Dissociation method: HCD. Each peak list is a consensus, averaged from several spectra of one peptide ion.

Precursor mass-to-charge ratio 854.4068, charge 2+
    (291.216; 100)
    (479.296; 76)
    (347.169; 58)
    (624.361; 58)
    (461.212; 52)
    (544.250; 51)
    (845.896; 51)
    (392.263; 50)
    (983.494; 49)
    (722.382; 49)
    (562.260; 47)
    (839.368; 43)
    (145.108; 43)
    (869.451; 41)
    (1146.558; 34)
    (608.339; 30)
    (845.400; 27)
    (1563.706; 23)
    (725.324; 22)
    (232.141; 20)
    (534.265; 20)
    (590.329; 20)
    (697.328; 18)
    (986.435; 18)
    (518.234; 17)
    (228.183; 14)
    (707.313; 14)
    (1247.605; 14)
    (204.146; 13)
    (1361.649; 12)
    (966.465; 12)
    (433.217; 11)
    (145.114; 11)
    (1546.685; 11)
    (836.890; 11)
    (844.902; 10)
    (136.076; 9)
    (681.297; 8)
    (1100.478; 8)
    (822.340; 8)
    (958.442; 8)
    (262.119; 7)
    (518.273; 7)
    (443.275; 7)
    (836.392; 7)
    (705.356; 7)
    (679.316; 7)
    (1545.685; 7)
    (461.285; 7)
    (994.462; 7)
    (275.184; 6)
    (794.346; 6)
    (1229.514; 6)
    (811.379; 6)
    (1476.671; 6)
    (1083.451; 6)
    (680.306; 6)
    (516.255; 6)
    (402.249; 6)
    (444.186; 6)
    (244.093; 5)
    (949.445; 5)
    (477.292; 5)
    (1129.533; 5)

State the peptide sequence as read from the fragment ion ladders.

Precursor at m/z 854.4068 and 2+, hence neutral mass 1706.799 Da.

y series, read from the C-terminus, beginning at water plus a proton (19.018):
y1 291.216: +272.198 = K(+144.10)
y2 392.263: +101.047 = T
y3 479.296: +87.033 = S
y4 608.339: +129.043 = E
y5 722.382: +114.043 = N
y6 869.451: +147.069 = F
y7 983.494: +114.043 = N
y8 1146.558: +163.064 = Y
y9 1247.605: +101.047 = T
y10 1361.649: +114.044 = N
y11 1476.671: +115.022 = D
Whole peptide (MH+) minus the last y ion: 231.14 = S with the terminal +144.10

With a proton (1.007) as the starting point, the b ladder from the N-terminus reads:
b1 232.141: +231.134 = S with the terminal +144.10
b2 347.169: +115.028 = D
b3 461.212: +114.043 = N
b4 562.260: +101.048 = T
b5 725.324: +163.064 = Y
b6 839.368: +114.044 = N
b7 986.435: +147.067 = F
b8 1100.478: +114.043 = N
b9 1229.514: +129.036 = E
Going from the last b ion to the whole peptide (MH+ minus water): 460.28 = residues left unassigned

This spectrum was matched to [iTRAQ4plex]-SDNTYNFNESTK[iTRAQ4plex], which has a computed mass of 1706.799 Da.

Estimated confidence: 99%
Fragment assignments:
mz,ion
136.08,immonium Y
145.11,cleaved tag
204.15,a1+
232.14,b1+
244.09,internal NE
262.12,internal NF
291.22,y1+
347.17,b2+
392.26,y2+
433.22,a3+
444.19,b3-NH3+
461.21,b3+
461.29,y3-H2O+
479.30,y3+
534.27,a4+
544.25,b4-H2O+
562.26,b4+
590.33,y4-H2O+
608.34,y4+
697.33,a5+
705.36,y5-NH3+
707.31,b5-H2O+
722.38,y5+
725.32,b5+
811.38,a6+
822.34,b6-NH3+
839.37,b6+
845.40,precursor-H2O++
845.90,precursor-NH3++
869.45,y6+
958.44,a7+
966.47,y7-NH3+
983.49,y7+
986.44,b7+
1083.45,b8-NH3+
1100.48,b8+
1129.53,y8-NH3+
1146.56,y8+
1229.51,b9+
1247.61,y9+
1361.65,y10+
1476.67,y11+